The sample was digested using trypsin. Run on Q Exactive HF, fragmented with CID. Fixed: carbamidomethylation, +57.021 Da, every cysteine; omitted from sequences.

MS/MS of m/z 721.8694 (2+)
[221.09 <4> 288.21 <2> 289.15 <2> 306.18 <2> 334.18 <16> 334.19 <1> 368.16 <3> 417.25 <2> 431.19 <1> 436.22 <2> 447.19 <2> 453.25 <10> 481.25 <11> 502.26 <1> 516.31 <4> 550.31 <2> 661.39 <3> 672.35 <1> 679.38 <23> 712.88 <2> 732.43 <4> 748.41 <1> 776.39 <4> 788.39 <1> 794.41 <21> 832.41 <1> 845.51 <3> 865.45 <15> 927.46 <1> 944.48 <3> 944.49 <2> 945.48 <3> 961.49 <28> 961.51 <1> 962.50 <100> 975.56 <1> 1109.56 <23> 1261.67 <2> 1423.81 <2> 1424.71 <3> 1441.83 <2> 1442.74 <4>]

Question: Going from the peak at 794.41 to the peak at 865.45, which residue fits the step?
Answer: The two peaks differ by 71.04; this matches alanine (A), residue mass 71.04.

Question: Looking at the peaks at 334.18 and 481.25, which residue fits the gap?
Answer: Observed 147.07, residue mass 147.07, matched to phenylalanine (F).

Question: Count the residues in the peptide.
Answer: It contains 12 residues.

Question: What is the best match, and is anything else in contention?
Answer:
#1 YGLFPAN[Deamidated]YVELR: 99%

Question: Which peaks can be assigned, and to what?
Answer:
288.21,y2+
417.25,y3+
516.31,y4+
679.38,y5+
794.41,y6+
865.45,y7+
962.50,y8+
1109.56,y9+
221.09,b2+
334.18,b3+
481.25,b4+
776.39,y6-H2O+
944.49,y8-H2O+
1261.67,y11-H2O+
306.18,a3+
453.25,a4+
431.19,internal FPAN[Deamidated]
447.19,internal PAN[Deamidated]Y

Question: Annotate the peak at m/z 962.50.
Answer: m/z 962.50 represents y8+, namely the last 8 residues (PANYVELR), charge 1+.

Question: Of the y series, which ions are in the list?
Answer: y2, y3, y4, y5, y6, y7, y8 and y9.

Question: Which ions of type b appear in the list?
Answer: b2, b3 and b4.